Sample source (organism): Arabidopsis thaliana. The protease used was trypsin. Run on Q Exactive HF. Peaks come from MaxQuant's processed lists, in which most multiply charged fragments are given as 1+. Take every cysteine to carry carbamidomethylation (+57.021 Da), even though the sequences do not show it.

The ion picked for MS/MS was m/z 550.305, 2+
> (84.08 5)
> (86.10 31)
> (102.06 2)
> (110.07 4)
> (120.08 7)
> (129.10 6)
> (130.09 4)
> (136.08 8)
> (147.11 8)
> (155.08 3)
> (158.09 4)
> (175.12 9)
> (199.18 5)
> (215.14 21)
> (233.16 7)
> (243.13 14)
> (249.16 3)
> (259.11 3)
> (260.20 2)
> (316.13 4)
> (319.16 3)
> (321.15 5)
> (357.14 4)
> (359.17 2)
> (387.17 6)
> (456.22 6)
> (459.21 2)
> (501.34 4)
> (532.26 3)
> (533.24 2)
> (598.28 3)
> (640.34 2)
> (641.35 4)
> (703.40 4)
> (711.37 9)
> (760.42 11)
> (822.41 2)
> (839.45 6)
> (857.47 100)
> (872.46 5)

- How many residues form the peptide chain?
  10 residues in total.

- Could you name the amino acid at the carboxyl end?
  K (lysine).

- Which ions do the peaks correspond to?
  84.08: immonium K-NH3
86.10: immonium L/I
102.06: immonium E
129.10: y1-H2O
130.09: y1-NH3
147.11: y1
155.08: PG internal
215.14: a2
243.13: b2
260.20: y2
357.14: PGSD internal
501.34: y4
598.28: PGSDLQ internal
703.40: y6
760.42: y7
857.47: y8

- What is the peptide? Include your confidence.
  IEPGSDLQIK - 99%

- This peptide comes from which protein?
  Mediator of RNA polymerase II transcription subunit 14 (MED14, Q9SR02), residues 328 to 337; it is shared, with other genes numbering 1.

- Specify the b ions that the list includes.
  b2.